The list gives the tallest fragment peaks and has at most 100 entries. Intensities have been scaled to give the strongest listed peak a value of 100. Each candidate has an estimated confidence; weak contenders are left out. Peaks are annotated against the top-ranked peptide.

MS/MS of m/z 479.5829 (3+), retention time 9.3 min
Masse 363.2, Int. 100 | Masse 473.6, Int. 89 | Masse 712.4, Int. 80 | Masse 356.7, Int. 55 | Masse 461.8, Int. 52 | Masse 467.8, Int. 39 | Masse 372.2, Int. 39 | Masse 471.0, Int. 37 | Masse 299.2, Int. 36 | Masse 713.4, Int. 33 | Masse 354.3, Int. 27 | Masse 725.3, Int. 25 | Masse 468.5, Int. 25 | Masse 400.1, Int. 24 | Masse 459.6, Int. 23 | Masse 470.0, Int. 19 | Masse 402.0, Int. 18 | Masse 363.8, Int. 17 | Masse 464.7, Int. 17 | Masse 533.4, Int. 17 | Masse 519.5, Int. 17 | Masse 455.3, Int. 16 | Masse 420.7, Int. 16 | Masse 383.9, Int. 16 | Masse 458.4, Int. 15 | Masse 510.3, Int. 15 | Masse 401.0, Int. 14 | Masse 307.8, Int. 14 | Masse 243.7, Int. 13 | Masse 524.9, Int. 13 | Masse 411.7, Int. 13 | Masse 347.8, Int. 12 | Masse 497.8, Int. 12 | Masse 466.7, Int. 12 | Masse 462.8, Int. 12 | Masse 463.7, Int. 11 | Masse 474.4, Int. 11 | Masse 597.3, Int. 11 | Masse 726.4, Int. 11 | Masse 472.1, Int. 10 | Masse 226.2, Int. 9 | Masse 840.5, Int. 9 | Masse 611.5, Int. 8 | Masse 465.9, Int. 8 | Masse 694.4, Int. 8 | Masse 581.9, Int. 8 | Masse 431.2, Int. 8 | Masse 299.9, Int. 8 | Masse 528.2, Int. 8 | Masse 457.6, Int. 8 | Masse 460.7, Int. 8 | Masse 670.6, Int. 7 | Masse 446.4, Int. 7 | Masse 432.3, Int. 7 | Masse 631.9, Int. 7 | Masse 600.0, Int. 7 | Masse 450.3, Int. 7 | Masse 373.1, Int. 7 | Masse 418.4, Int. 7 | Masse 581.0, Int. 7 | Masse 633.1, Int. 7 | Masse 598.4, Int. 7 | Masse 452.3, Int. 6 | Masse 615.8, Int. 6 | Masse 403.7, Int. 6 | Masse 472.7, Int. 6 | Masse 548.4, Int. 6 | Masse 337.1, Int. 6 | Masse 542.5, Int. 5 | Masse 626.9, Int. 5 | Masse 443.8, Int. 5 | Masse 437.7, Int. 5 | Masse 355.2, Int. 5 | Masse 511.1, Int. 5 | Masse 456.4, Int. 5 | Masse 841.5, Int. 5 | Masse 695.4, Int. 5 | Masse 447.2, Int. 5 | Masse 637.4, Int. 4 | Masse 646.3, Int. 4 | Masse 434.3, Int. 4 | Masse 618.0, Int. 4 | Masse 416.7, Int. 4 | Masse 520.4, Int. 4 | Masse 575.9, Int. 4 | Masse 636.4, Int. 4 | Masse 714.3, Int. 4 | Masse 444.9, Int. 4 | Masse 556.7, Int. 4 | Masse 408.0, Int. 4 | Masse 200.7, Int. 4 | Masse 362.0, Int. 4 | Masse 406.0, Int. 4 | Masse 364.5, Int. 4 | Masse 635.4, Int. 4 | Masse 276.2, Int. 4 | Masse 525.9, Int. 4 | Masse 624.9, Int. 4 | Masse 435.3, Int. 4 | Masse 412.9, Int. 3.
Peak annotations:
299.2  b5^2+
354.3  b6-H2O^2+ or b3-H2O
356.7  y6^2+
363.2  b6^2+
372.2  b3
373.1  b3 isotope
400.1  y3
411.7  b7^2+ or y7-H2O^2+
420.7  y7^2+
455.3  b8^2+
473.6  prec-H2O^3+
510.3  y4-H2O or b9-H2O^2+
519.5  b9^2+
528.2  y4
533.4  y9^2+
597.3  b5 or y10^2+
712.4  y6
713.4  y6 isotope
725.3  b6
726.4  b6 isotope
840.5  y7
841.5  y7 isotope
Suggested sequence: RSQPQQPSQPQR (0.99)
Calculated monoisotopic mass: 1435.7280 Da
Error: -0.8 ppm
Intensity explained: 47%
Residues the ladder does not order: R1-Q3, P4-Q5, P7-S8, P10-R12

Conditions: Sample details: run type: standard; material: synthetic tryptic peptide pool. For these measurements the instrument was Orbitrap Fusion ETD and fragmentation was done by CID. Fragment tolerance: 0.5 m/z. No biological sample was used; the peptides were synthesised.